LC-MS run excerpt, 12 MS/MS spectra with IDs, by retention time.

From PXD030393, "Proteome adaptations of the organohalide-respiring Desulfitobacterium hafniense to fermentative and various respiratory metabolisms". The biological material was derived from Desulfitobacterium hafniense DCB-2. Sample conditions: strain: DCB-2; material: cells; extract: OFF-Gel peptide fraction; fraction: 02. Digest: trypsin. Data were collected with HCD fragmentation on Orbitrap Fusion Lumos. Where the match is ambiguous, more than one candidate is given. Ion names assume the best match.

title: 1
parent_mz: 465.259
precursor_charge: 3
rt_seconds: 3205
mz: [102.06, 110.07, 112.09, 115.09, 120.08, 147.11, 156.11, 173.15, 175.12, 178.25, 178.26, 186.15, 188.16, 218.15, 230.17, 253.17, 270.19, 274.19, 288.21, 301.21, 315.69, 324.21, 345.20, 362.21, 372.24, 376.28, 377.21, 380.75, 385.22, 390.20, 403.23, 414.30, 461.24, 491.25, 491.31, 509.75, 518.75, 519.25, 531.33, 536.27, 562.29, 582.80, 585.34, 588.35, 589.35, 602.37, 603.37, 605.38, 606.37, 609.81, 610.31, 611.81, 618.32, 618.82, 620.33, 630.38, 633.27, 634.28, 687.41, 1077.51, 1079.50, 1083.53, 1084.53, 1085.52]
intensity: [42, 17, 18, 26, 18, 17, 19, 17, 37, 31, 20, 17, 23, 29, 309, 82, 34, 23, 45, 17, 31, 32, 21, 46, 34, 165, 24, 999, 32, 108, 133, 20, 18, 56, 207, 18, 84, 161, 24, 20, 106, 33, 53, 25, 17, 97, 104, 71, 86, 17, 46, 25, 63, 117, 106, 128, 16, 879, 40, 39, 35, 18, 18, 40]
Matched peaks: y1 376.28, y2 491.31, y3^2+ 324.21, y4^2+ 380.75, b1 390.20, b2 519.25, b3 634.28, b6^2+ 509.75, y3-NH3 630.38, y3-NH3^2+ 315.69, y4-NH3^2+ 372.24, a1 362.21, a2 491.25, int IR 270.19, int DIR 385.22, immonium E 102.06, immonium R-NH3 112.09, cleaved tag 230.17
Candidate peptides:
1. [TMT6plex]-C[Carbamidomethyl]EDIRDK[TMT6plex], 0.99
Calculated mass: 1392.7437 Da
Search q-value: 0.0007

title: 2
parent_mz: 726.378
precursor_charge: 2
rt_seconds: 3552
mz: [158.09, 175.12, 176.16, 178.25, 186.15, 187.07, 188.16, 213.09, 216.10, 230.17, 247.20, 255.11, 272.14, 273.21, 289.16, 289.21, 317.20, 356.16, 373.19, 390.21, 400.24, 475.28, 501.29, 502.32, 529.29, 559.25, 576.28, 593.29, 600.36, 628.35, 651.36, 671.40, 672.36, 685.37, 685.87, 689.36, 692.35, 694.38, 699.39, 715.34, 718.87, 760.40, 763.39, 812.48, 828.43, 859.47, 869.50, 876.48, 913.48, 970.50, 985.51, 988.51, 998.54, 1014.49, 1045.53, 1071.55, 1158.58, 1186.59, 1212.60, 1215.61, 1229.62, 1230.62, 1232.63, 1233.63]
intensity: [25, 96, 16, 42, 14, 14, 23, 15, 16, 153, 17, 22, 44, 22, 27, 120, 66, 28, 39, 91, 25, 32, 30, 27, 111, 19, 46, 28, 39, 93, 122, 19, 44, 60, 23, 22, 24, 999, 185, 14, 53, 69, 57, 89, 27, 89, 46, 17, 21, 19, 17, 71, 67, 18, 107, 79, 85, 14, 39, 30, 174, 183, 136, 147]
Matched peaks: y1 175.12, y2 289.16, y3 390.21, y5 576.28, y6 689.36, y7 760.40, y8 859.47, y9 988.51, b1 317.20, b3 593.29, b4 692.35, b5 763.39, b6 876.48, y1-NH3 158.09, y2-NH3 272.14, y3-NH3 373.19, y5-NH3 559.25, y9-H2O 970.50, y10-CH4SO 1071.55, b2-CH4SO 400.24, b3-CH4SO 529.29, b4-CH4SO 628.35, b5-CH4SO 699.39, b6-CH4SO 812.48, b7-CH4SO 869.50, b8-CH4SO 998.54, a1 289.21, precursor-CH4SO^2+ 694.38, cleaved tag 230.17
Candidate peptides:
1. [TMT6plex]-SM[Oxidation]EVAIGETNR, 0.99
Calculated mass: 1450.7289 Da
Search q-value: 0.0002

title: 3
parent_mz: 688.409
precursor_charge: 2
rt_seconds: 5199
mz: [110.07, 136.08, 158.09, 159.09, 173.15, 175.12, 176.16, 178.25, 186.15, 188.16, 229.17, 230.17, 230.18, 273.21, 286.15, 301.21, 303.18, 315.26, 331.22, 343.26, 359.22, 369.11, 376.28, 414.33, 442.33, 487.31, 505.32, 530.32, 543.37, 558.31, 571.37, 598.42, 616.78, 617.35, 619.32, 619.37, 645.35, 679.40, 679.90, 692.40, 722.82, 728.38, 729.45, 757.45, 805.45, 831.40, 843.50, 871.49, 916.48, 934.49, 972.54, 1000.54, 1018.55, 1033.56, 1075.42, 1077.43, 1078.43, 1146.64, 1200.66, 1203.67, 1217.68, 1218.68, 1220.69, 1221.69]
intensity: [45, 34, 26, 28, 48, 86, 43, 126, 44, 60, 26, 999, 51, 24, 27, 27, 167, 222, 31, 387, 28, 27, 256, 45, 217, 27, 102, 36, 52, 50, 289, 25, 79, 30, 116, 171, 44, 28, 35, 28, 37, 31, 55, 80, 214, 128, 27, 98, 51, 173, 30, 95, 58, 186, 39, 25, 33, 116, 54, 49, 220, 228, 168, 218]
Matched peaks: y1 376.28, y2 505.32, y3 619.37, y4 805.45, y5 934.49, y6 1033.56, b1 343.26, b2 442.33, b3 571.37, b4 757.45, b5 871.49, b6 1000.54, y2-H2O 487.31, y5-H2O 916.48, a1 315.26, a2 414.33, a3 543.37, a4 729.45, a5 843.50, a6 972.54, precursor-H2O^2+ 679.40, precursor-NH3^2+ 679.90, immonium W 159.09, cleaved tag 230.17
Candidate peptides:
1. [TMT6plex]-LVEWNEK[TMT6plex], 0.99
Calculated mass: 1374.7913 Da
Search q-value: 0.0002

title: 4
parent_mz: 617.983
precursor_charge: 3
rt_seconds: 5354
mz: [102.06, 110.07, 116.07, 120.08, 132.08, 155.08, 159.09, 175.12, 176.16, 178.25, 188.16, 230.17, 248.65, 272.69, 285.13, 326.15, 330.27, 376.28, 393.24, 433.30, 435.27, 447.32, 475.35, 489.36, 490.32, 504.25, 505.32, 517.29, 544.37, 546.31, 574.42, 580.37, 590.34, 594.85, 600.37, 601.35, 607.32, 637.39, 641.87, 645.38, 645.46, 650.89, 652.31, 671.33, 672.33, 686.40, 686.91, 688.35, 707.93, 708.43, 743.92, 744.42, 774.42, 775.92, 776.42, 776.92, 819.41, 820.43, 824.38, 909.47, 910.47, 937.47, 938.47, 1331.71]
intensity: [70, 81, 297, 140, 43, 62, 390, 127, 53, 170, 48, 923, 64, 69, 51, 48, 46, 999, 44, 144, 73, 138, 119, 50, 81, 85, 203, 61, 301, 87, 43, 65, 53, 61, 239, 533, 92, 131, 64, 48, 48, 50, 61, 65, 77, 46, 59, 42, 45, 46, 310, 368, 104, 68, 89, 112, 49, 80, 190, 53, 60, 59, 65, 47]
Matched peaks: y1 175.12, y3 435.27, y5 607.32, y7 820.43, b2 504.25, immonium E 102.06, immonium F 120.08, cleaved tag 230.17
Candidate peptides:
1. [TMT6plex]-C[Carbamidomethyl]NLTNAENVGDFIR, 0.90
Calculated mass: 1850.9148 Da
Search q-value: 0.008

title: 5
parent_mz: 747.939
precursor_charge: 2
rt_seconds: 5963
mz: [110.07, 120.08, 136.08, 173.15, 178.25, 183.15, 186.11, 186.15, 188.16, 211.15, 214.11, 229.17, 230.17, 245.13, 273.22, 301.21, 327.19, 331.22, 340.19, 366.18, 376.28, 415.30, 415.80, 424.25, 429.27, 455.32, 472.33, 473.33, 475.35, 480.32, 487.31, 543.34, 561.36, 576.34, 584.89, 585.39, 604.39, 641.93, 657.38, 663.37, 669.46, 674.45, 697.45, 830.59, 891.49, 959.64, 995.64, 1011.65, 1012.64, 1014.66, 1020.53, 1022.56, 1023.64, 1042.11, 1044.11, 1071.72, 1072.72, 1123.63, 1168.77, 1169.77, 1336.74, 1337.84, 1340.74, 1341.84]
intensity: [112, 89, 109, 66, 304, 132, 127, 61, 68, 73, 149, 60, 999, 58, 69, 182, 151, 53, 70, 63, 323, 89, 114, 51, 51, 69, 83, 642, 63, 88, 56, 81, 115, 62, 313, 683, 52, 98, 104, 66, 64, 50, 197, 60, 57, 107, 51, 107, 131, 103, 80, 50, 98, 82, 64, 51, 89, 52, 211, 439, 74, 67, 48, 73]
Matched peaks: y1 376.28, y2 475.35, y3 604.39, y8 1123.63, b1 301.21, b3 429.27, b4 576.34, b5 663.37, b7 891.49, b8 1020.53, a1 273.22, immonium F 120.08, cleaved tag 230.17
Candidate peptides:
1. [TMT6plex]-AAGFSVEEVK[TMT6plex], 0.90
Calculated mass: 1493.8495 Da
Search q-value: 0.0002

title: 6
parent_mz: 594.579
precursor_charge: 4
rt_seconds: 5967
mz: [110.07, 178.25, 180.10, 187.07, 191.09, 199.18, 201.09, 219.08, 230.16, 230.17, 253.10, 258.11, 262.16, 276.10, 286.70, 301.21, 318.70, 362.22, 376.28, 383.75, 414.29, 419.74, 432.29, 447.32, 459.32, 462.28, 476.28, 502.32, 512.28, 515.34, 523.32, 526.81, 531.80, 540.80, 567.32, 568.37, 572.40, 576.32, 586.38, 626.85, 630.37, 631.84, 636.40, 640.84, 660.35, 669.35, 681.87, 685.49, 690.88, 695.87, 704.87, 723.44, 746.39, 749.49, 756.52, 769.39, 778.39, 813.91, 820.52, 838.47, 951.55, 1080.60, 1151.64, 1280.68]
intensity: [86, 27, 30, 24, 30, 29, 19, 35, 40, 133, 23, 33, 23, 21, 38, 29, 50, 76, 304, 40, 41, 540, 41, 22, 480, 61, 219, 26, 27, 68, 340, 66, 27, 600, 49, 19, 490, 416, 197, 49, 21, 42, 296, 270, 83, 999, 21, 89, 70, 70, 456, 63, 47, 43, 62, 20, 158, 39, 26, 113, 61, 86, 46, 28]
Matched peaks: y1 376.28, y2 523.32, y2^2+ 262.16, y3 636.40, y3^2+ 318.70, y4 749.49, y5 820.52, b1 301.21, b2 414.29, b3 515.34, b4 586.38, b5 723.44, b5^2+ 362.22, b6 838.47, b6^2+ 419.74, b7 951.55, b7^2+ 476.28, b8 1080.60, b8^2+ 540.80, b9 1151.64, b9^2+ 576.32, b10 1280.68, b10^2+ 640.84, b11^2+ 669.35, b12^2+ 704.87, b13^2+ 778.39, b14^2+ 813.91, y2-CH4SO 459.32, y2-CH4SO^2+ 230.16, y3-CH4SO 572.40, y3-CH4SO^2+ 286.70, y4-CH4SO 685.49, y5-CH4SO 756.52, b4-H2O 568.37, b8-H2O^2+ 531.80, b9-H2O^2+ 567.32, b10-H2O^2+ 631.84, b11-H2O^2+ 660.35, b12-H2O^2+ 695.87, b13-H2O^2+ 769.39, int EG 187.07, int AM[Oxidation]-CO 191.09, int EA 201.09, int AM[Oxidation] 219.08, int HD 253.10, int AEG 258.11, int GAM[Oxidation] 276.10, immonium H 110.07, cleaved tag 230.17
Candidate peptides:
1. [TMT6plex]-AITAHDLEAEGAM[Oxidation]ALLM[Oxidation]K[TMT6plex], 0.99
Calculated mass: 2374.2642 Da
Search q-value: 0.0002

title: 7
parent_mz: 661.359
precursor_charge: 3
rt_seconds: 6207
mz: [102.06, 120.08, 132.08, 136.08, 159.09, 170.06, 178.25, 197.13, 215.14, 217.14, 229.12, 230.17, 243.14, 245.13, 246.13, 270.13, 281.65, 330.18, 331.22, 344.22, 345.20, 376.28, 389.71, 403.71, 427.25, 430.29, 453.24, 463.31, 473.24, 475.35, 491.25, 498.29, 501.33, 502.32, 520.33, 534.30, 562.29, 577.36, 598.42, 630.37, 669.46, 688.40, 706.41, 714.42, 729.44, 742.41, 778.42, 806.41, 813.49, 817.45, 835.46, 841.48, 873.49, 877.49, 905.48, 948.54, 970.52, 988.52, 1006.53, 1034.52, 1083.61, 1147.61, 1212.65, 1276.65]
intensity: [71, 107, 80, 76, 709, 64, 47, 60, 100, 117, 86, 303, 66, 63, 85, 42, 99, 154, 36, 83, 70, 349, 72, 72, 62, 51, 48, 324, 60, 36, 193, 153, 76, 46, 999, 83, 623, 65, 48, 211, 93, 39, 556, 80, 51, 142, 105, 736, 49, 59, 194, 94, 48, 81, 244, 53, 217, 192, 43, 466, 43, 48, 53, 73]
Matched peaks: y1 376.28, y2 463.31, y3 520.33, y4 706.41, y5 835.46, y6 948.54, b1 344.22, b2 491.25, b3 562.29, b5 806.41, b6 905.48, b7 1034.52, b8 1147.61, b9 1276.65, y3-H2O 502.32, y4-H2O 688.40, y4-NH3^2+ 345.20, y5-H2O 817.45, b2-CH4SO 427.25, b2-H2O 473.24, b3-CH4SO 498.29, b5-CH4SO 742.41, b6-CH4SO 841.48, b7-CH4SO 970.52, b8-CH4SO 1083.61, b9-CH4SO 1212.65, a3 534.30, a5 778.42, a6 877.49, a7 1006.53, int EL-CO 215.14, int PF-CO 217.14, int VE 229.12, int EL 243.14, int PF 245.13, immonium E 102.06, immonium F 120.08, immonium W 159.09, cleaved tag 230.17
Candidate peptides:
1. [TMT6plex]-NM[Oxidation]APFVELEWGSK[TMT6plex], 0.99
Calculated mass: 1981.0385 Da
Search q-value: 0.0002

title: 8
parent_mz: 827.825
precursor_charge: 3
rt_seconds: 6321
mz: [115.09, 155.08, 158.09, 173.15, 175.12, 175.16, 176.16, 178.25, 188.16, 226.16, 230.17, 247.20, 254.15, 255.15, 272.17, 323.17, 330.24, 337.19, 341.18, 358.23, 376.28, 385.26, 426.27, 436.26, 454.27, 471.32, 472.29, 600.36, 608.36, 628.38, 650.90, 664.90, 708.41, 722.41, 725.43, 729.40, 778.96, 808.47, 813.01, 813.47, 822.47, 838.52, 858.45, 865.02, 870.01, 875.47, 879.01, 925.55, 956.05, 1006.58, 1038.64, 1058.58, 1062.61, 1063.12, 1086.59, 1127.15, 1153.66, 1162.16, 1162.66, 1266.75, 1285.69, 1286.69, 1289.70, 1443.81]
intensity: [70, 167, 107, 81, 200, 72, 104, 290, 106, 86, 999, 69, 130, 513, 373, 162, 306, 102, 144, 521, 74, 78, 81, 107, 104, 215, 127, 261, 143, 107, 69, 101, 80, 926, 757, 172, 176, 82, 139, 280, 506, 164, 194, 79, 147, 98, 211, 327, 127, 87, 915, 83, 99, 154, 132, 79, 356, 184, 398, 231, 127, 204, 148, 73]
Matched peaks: y1 175.12, y2 272.17, y3 385.26, y4 472.29, y6 628.38, y7 725.43, y8 838.52, y9 925.55, y10 1038.64, y11 1153.66, y12 1266.75, y17^2+ 1062.61, b1 358.23, b2 471.32, b3 600.36, b4 729.40, b5 858.45, b6^2+ 608.36, b7^2+ 664.90, b8 1443.81, b8^2+ 722.41, b9^2+ 778.96, b10^2+ 822.47, b11^2+ 879.01, b13^2+ 956.05, y1-NH3 158.09, y2-NH3 255.15, y7-NH3 708.41, b10-H2O^2+ 813.47, b11-H2O^2+ 870.01, a1 330.24, int PG 155.08, int PGV 254.15, int PGVS 341.18, int PGVSL 454.27, cleaved tag 230.17, y17^2+ M+1 1063.12
Candidate peptides:
1. [TMT6plex]-QLEEEK[TMT6plex]LDISLPGVSLPR, 0.99
Calculated mass: 2480.4256 Da
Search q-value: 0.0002

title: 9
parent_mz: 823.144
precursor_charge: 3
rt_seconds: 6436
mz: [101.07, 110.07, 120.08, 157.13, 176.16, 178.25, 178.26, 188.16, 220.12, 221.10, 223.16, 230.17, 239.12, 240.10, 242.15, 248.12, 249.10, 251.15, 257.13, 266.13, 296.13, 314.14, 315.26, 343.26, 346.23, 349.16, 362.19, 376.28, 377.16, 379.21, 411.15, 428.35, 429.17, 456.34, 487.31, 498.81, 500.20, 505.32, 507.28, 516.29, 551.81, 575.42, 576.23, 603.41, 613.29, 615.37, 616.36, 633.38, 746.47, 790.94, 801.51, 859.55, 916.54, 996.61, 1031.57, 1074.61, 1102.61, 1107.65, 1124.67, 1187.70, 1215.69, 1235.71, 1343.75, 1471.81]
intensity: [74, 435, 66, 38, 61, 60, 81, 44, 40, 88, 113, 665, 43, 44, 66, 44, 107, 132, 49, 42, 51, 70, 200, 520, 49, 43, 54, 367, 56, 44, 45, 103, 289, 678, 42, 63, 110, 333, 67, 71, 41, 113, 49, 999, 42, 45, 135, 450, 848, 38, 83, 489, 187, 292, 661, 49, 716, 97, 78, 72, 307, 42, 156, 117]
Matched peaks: y1 376.28, y2 505.32, y3 633.38, y4 746.47, y5 859.55, y6 996.61, y6^2+ 498.81, y7 1124.67, b1 343.26, b2 456.34, b3 603.41, b5 801.51, b6 916.54, b7 1031.57, b8 1102.61, b9 1215.69, b10 1343.75, b11 1471.81, y2-H2O 487.31, y3-H2O 615.37, y3-NH3 616.36, y7-NH3 1107.65, y8-NH3 1235.71, a1 315.26, a2 428.35, a3 575.42, a8 1074.61, a9 1187.70, int HL-CO 223.16, int LQ 242.15, int HL 251.15, int QQ 257.13, int QH 266.13, int PTD-H2O 296.13, int PTD 314.14, int QHL 379.21, int PTDD 429.17, int PTDDA 500.20, int PTDDAL 613.29, immonium Q 101.07, immonium H 110.07, immonium F 120.08, cleaved tag 230.17
Candidate peptides:
1. [TMT6plex]-LIFPTDDALQQHLLQEK[TMT6plex], 0.99
Calculated mass: 2466.3888 Da
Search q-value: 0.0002

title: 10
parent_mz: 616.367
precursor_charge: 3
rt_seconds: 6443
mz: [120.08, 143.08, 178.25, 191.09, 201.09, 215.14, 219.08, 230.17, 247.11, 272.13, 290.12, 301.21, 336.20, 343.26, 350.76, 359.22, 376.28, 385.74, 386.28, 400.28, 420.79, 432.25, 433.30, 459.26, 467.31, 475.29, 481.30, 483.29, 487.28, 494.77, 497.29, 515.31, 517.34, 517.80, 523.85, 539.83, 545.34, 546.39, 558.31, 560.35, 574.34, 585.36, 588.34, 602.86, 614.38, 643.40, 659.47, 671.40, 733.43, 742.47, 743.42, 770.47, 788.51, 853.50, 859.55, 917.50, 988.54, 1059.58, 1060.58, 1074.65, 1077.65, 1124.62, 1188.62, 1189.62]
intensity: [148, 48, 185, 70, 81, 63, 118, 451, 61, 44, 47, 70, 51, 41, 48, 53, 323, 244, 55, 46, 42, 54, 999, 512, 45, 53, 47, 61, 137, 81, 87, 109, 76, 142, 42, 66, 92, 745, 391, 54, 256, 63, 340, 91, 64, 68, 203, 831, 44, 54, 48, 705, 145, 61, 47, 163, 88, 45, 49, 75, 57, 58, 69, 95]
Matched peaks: y1 376.28, y2 433.30, y3 546.39, y4 659.47, y5 788.51, y6 859.55, y12^3+ 497.29, b2 487.28, b3 558.31, b4 671.40, b5 770.47, b6 917.50, b7 988.54, b8 1059.58, b9 1188.62, b6-CH4SO 853.50, b9-CH4SO 1124.62, a4 643.40, a5 742.47, int AA 143.08, int M[Oxidation]A-CO 191.09, int EA 201.09, int M[Oxidation]A 219.08, int VM[Oxidation] 247.11, int AAE 272.13, int M[Oxidation]AA 290.12, cleaved tag 230.17, b8 M+1 1060.58, b9 M+1 1189.62
Candidate peptides:
1. [TMT6plex]-QEALVM[Oxidation]AAEIIGK[TMT6plex], 0.98
Calculated mass: 1846.0640 Da
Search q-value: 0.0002

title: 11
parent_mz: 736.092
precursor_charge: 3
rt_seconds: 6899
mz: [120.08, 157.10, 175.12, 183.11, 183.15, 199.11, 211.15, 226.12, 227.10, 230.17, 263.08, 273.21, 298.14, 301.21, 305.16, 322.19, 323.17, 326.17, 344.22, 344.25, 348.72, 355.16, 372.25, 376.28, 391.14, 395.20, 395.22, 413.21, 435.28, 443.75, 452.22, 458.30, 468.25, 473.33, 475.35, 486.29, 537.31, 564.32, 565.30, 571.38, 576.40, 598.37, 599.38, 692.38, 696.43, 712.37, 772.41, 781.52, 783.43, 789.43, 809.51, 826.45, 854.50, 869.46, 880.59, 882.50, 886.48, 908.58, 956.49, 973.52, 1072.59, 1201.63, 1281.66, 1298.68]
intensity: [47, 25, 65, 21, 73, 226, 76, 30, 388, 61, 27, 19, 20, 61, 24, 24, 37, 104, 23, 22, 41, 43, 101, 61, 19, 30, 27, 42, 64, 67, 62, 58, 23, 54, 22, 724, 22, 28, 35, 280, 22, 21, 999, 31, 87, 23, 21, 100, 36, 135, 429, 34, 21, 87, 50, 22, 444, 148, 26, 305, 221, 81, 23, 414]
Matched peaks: y1 175.12, y2 322.19, y3 435.28, y4 564.32, y5 692.38, y6 789.43, y6^2+ 395.22, y7 886.48, y7^2+ 443.75, y8 973.52, y9 1072.59, y10 1201.63, y11 1298.68, b1 301.21, b2 372.25, b3 486.29, b4 599.38, b5 696.43, b6 809.51, b7 908.58, y2-NH3 305.16, y6-NH3 772.41, y7-NH3 869.46, y8-NH3 956.49, y11-NH3 1281.66, a1 273.21, a2 344.25, a3 458.30, a4 571.38, a6 781.52, a7 880.59, int IP-CO 183.15, int PE-CO 199.11, int IP 211.15, int PQ 226.12, int PE 227.10, int PPQ 323.17, int VPE 326.17, int PQE 355.16, int PEVS 413.21, int PPQE 452.22, int PQEL 468.25, int PPQEL 565.30, int PPQELF 712.37, immonium F 120.08, cleaved tag 230.17
Candidate peptides:
1. [TMT6plex]-AANIPLVPEVSPPQELFR, 0.99
Calculated mass: 2205.2360 Da
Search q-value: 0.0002

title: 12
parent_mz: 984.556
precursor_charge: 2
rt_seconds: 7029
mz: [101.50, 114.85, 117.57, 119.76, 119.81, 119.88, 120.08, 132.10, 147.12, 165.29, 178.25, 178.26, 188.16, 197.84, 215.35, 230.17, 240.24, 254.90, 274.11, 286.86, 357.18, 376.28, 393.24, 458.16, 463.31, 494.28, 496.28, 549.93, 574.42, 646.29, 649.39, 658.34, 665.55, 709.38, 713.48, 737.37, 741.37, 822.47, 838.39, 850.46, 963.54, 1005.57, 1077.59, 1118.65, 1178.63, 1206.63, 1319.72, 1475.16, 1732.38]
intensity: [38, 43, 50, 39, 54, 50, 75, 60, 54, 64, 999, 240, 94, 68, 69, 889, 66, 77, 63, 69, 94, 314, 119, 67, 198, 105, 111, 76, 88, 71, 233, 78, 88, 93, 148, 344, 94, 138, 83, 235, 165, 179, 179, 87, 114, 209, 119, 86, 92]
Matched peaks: y1 376.28, y2 463.31, y3 649.39, y6 1005.57, y7 1118.65, b1 393.24, b2 494.28, b4 737.37, b5 850.46, b6 963.54, b7 1077.59, b8 1206.63, b9 1319.72, a4 709.38, a5 822.47, a8 1178.63, int ENI 357.18, cleaved tag 230.17
Candidate peptides:
1. [TMT6plex]-YTENILNEIWSK[TMT6plex], 0.99
Calculated mass: 1967.0770 Da
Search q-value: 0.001